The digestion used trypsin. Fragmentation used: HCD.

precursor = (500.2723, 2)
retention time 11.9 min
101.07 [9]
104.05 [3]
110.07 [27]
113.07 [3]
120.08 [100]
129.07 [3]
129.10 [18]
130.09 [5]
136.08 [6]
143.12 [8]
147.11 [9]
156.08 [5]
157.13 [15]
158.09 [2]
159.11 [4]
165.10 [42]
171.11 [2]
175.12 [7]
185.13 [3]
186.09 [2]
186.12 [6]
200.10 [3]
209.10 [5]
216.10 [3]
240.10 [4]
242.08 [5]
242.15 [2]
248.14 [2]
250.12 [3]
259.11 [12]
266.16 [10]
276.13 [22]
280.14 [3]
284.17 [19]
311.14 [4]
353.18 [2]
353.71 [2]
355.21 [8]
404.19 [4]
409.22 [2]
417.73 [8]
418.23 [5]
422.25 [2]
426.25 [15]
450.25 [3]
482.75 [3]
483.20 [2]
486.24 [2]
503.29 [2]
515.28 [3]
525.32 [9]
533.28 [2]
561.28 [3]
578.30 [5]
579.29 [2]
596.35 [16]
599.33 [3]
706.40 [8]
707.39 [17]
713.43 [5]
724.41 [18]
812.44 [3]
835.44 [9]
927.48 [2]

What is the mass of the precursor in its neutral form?
Using (m/z − 1.00728) × 2, the mass is 998.530 Da.

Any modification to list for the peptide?
No modifications to list.

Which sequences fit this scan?
FQQAVAAHK
Match confidence: firm
Other possibilities: n/a

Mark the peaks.
- 101.07: immonium Q
- 110.07: immonium H
- 120.08: immonium F
- 129.10: y1-18
- 130.09: y1-17
- 143.12: internal AV-28
- 147.11: y1
- 171.11: internal AV
- 200.10: internal QA
- 209.10: internal AH
- 242.15: internal AVA
- 248.14: a2
- 259.11: b2-17
- 266.16: y2-18
- 276.13: b2
- 280.14: internal AAH
- 284.17: y2
- 355.21: y3
- 404.19: b3
- 409.22: y4-17
- 418.23: y8-17(2+)
- 426.25: y4
- 525.32: y5
- 596.35: y6
- 707.39: y7-17
- 724.41: y7
- 835.44: y8-17

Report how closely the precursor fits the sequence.
The computed m/z is 500.2722; the error is therefore +0.3 ppm.

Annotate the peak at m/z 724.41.
The ion y7 gives the peak at m/z 724.41; it corresponds to the last 7 residues (QAVAAHK), charge 1+.

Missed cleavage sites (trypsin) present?
Zero missed sites.

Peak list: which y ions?
y1, y2, y3, y4, y5, y6 and y7.